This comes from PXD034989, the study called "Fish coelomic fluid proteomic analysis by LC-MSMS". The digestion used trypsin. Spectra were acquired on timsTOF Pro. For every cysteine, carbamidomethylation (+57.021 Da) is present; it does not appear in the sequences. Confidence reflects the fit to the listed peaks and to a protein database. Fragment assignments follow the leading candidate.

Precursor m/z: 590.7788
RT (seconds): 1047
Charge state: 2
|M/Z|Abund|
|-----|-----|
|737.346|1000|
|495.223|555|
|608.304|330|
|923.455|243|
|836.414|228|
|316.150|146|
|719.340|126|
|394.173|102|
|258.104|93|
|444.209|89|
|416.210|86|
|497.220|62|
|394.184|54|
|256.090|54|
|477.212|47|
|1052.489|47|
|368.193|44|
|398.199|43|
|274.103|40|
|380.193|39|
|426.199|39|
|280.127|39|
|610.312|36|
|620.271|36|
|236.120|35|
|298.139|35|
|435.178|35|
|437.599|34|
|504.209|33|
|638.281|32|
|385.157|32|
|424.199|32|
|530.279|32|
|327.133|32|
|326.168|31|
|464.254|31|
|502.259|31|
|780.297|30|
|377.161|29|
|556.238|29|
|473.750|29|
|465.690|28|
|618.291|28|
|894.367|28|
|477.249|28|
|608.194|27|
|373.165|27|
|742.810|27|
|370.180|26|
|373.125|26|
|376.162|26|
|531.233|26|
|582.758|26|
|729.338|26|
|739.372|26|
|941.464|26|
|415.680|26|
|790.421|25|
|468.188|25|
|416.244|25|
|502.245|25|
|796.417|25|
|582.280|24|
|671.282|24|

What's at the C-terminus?
K, lysine.

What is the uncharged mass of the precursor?
Multiplying (m/z − 1.00728) by 2 gives a neutral mass of 1179.543 Da.

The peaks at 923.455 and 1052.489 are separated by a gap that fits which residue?
The gap amounts to 129.034; the matching residue is glutamate (E) at residue mass 129.043.

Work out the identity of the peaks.
394.173 [y3], 495.223 [y4], 608.304 [y5], 737.346 [y6], 836.414 [y7], 923.455 [y8], 1052.489 [y9], 258.104 [b3], 444.209 [b5], 376.162 [y3-H2O], 477.212 [y4-H2O], 719.340 [y6-H2O], 327.133 [b4-H2O], 426.199 [b5-H2O], 416.210 [a5], 256.090 [internal GES-H2O], 274.103 [internal GES], 298.139 [internal ESV-H2O], 316.150 [internal ESV], 504.209 [internal EITC]

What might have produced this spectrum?
AGESVEITCSK 99%